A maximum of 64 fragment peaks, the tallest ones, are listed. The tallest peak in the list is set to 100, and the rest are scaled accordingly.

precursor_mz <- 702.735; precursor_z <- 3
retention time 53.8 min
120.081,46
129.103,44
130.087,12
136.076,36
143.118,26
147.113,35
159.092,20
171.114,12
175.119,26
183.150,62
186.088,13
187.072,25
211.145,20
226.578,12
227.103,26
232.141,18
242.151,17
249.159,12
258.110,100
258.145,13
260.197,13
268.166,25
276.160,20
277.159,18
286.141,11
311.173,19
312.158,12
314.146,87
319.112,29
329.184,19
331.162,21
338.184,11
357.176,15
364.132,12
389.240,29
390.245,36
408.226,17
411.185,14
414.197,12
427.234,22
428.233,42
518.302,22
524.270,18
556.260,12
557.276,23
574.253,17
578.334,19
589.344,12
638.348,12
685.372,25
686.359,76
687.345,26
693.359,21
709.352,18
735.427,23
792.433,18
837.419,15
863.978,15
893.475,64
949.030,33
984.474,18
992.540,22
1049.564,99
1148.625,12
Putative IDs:
#1 PLGLAADPEKTAQLQLAEIK (85%)
#2 anything else (15%)
Modifications: none
Formula: C94H160N24O30
Matched intensity: 17%
Measured neutral mass: 2105.183 Da
Peptide ends: one end was not made by the enzyme
Assigned peaks:
120.081,46 unknown
129.103,44 y1-H2O
130.087,12 y1-NH3
136.076,36 unknown
143.118,26 unknown
147.113,35 y1
159.092,20 unknown
171.114,12 unknown
175.119,26 unknown
183.150,62 a2
186.088,13 unknown
187.072,25 unknown
211.145,20 b2
226.578,12 unknown
227.103,26 unknown
232.141,18 unknown
242.151,17 unknown
249.159,12 unknown
258.110,100 unknown
258.145,13 unknown
260.197,13 y2
268.166,25 b3
276.160,20 unknown
277.159,18 unknown
286.141,11 unknown
311.173,19 unknown
312.158,12 unknown
314.146,87 unknown
319.112,29 unknown
329.184,19 unknown
331.162,21 unknown
338.184,11 unknown
357.176,15 unknown
364.132,12 unknown
389.240,29 y3
390.245,36 unknown
408.226,17 unknown
411.185,14 unknown
414.197,12 unknown
427.234,22 unknown
428.233,42 unknown
518.302,22 unknown
524.270,18 unknown
556.260,12 unknown
557.276,23 unknown
574.253,17 unknown
578.334,19 unknown
589.344,12 unknown
638.348,12 b7
685.372,25 unknown
686.359,76 unknown
687.345,26 unknown
693.359,21 unknown
709.352,18 unknown
735.427,23 unknown
792.433,18 y14^2
837.419,15 unknown
863.978,15 unknown
893.475,64 unknown
949.030,33 unknown
984.474,18 unknown
992.540,22 b10
1049.564,99 unknown
1148.625,12 unknown

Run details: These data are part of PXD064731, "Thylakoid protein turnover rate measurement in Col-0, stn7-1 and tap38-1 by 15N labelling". The biological material was derived from Arabidopsis thaliana. Thylakoid proteins reduced (TCEP), alkylated (iodoacetamide), trypsin in-solution digest, C18 desalting; nano-LC (Ultimate 3000, PepMap C18) on Orbitrap Exploris 240 with a long acetonitrile gradient; 15N metabolic labelling for turnover. Experimental condition: strain: Col-0; genotype: wild type; treatment: 15N metabolic labelling. Cleavage enzyme: trypsin. The measurements used Orbitrap Exploris 240 as the mass spectrometer and HCD for fragmentation.